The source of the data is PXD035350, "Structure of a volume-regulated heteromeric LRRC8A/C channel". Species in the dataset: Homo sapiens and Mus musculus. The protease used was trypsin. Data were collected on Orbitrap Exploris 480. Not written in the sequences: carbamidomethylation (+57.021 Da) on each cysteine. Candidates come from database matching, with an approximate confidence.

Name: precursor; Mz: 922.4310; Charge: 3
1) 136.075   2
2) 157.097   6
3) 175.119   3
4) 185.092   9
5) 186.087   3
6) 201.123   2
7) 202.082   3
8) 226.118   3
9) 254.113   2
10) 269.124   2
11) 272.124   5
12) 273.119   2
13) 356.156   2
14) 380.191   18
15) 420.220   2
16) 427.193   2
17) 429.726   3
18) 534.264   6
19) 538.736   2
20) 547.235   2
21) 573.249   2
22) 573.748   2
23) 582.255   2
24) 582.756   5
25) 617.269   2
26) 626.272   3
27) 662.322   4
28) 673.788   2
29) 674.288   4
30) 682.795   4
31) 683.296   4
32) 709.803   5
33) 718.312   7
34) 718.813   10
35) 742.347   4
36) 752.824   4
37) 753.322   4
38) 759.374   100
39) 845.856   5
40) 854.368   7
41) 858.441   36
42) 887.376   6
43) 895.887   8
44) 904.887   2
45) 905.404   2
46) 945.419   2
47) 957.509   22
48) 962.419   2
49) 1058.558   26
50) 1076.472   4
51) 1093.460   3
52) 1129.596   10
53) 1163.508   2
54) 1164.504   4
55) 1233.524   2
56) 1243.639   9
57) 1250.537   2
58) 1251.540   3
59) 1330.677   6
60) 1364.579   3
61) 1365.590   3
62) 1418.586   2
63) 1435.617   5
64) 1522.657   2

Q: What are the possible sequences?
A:
1. SPSPGPNHTSNSSNASNATVVPQNSSAR (0.99)

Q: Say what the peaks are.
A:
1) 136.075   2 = ?
2) 157.097   6 = a2
3) 175.119   3 = y1
4) 185.092   9 = b2
5) 186.087   3 = int. NA
6) 201.123   2 = int. TV
7) 202.082   3 = int. SN
8) 226.118   3 = int. PQ
9) 254.113   2 = b3-H2O
10) 269.124   2 = int. GPN
11) 272.124   5 = b3
12) 273.119   2 = int. SNA
13) 356.156   2 = ?
14) 380.191   18 = y7²⁺
15) 420.220   2 = y4
16) 427.193   2 = int. PQNS
17) 429.726   3 = y8²⁺
18) 534.264   6 = y5
19) 538.736   2 = b11²⁺
20) 547.235   2 = ?
21) 573.249   2 = b12-H2O²⁺
22) 573.748   2 = b12-NH3²⁺
23) 582.255   2 = b12²⁺
24) 582.756   5 = ?
25) 617.269   2 = ?
26) 626.272   3 = ?
27) 662.322   4 = y6
28) 673.788   2 = b14-H2O²⁺
29) 674.288   4 = ?
30) 682.795   4 = b14²⁺
31) 683.296   4 = b14²⁺+i
32) 709.803   5 = b15-NH3²⁺
33) 718.312   7 = b15²⁺
34) 718.813   10 = b15²⁺+i
35) 742.347   4 = y7-NH3
36) 752.824   4 = b16-H2O²⁺
37) 753.322   4 = b16-NH3²⁺
38) 759.374   100 = y7
39) 845.856   5 = b18-NH3²⁺
40) 854.368   7 = b18²⁺
41) 858.441   36 = y8
42) 887.376   6 = ?
43) 895.887   8 = b19-H2O²⁺
44) 904.887   2 = b19²⁺
45) 905.404   2 = ?
46) 945.419   2 = ?
47) 957.509   22 = y9
48) 962.419   2 = ?
49) 1058.558   26 = y10
50) 1076.472   4 = b11
51) 1093.460   3 = ?
52) 1129.596   10 = y11
53) 1163.508   2 = b12
54) 1164.504   4 = ?
55) 1233.524   2 = ?
56) 1243.639   9 = y12
57) 1250.537   2 = b13
58) 1251.540   3 = b13+i
59) 1330.677   6 = y13
60) 1364.579   3 = b14
61) 1365.590   3 = b14+i
62) 1418.586   2 = b15-NH3
63) 1435.617   5 = b15
64) 1522.657   2 = b16

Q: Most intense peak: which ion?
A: Ion y7 is the peak at m/z 759.374: the last 7 residues (PQNSSAR), charge 1+.

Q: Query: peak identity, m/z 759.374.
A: It is y7 at m/z 759.374: the last 7 residues (PQNSSAR), charge 1+.

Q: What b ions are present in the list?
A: b2, b3, b11, b12, b13, b14, b15, b16, b18 and b19.

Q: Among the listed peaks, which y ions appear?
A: y1, y4, y5, y6, y7, y8, y9, y10, y11, y12 and y13.